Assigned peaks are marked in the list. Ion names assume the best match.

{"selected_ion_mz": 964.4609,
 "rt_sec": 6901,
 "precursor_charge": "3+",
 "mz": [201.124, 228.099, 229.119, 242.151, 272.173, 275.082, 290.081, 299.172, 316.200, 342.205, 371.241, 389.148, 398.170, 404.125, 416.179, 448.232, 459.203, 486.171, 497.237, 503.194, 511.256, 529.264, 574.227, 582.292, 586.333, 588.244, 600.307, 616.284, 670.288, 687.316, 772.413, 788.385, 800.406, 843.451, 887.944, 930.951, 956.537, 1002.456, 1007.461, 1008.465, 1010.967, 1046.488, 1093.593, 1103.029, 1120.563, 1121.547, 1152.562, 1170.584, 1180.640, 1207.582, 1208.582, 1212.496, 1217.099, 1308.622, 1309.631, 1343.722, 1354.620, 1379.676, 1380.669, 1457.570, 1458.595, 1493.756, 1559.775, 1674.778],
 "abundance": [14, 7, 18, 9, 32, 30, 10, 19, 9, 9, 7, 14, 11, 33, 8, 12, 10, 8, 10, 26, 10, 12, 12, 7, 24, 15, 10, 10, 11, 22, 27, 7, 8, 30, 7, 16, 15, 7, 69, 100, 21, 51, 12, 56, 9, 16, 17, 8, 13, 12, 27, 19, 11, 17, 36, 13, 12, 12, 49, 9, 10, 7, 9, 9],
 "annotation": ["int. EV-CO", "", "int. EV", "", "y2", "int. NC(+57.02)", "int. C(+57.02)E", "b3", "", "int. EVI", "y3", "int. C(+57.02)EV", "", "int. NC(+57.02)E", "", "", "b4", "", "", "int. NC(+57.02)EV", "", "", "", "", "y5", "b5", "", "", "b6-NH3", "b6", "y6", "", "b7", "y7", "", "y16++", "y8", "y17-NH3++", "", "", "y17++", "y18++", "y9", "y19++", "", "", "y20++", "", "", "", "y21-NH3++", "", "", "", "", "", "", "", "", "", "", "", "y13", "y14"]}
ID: AINC(+57.02)EVIAC(+57.02)SVDSEYSHLAWTNVPR
Conf.: 99%
Next best: n/a
Elemental formula: C124H191N35O41S2; Cleavages seen: 16 of 24; Taxon: Nematostella vectensis; Neutral mass: 2890.361 Da; Order not fixed by the main ion series: A1-N3, S10-V11, S13-S16, T21-N22, P24-R25

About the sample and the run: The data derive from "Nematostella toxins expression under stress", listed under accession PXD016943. The specimen is from Nematostella vectensis. Sample details: material: whole polyps (3 females pooled); strain: North Carolina population; treatment: control (20 °C, normal conditions). Cleaved with trypsin. Spectra were recorded on Q Exactive using HCD fragmentation.